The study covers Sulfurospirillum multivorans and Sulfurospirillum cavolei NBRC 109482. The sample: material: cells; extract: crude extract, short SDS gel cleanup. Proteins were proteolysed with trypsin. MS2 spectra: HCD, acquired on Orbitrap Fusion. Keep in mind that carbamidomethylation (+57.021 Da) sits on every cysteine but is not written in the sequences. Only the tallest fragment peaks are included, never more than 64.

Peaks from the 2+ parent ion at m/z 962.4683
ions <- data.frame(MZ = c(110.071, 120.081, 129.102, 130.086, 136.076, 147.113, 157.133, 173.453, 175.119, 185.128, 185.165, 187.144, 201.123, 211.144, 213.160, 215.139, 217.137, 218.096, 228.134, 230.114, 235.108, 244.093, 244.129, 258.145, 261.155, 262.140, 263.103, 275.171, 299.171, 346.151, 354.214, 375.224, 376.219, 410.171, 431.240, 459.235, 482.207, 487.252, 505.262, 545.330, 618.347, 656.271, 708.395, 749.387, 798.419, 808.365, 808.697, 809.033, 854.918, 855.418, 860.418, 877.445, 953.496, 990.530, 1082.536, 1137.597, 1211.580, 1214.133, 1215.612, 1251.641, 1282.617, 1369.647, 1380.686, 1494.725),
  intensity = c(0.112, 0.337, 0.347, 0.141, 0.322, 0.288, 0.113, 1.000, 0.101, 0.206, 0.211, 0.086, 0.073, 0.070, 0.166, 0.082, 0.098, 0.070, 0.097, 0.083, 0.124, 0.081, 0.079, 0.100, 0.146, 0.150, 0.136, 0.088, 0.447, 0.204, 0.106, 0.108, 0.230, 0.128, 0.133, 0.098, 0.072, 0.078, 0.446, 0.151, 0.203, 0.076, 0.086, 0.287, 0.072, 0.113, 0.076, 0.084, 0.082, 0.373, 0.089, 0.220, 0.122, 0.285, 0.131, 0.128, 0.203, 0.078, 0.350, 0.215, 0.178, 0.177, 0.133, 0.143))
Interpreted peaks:
147.11 → y1 +K
275.17 → y2 +Q
376.22 → y3 +T
505.26 → y4 +E
618.35 → y5 +I
749.39 → y6 +M
877.45 → y7 +Q
990.53 → y8 +L
1137.60 → y9 +F
1251.64 → y10 +N
1380.69 → y11 +E
1494.73 → y12 +N
185.13 → b2 +LA
299.17 → b3 +N
129.10 → y1-H2O
130.09 → y1-NH3
258.15 → y2-NH3
487.25 → y4-H2O
860.42 → y7-NH3
656.27 → b6-NH3
157.13 → a2
120.08 → imm F
Interpretation: LANMNENFLQMIETQK (confident, 99%)
Modifications: none; Molecular formula: C82H134N22O27S2; Intensity explained: 42%; Cleavages seen: 14 of 15; Taxon: Sulfurospirillum multivorans; Order taken from the database: L1-A2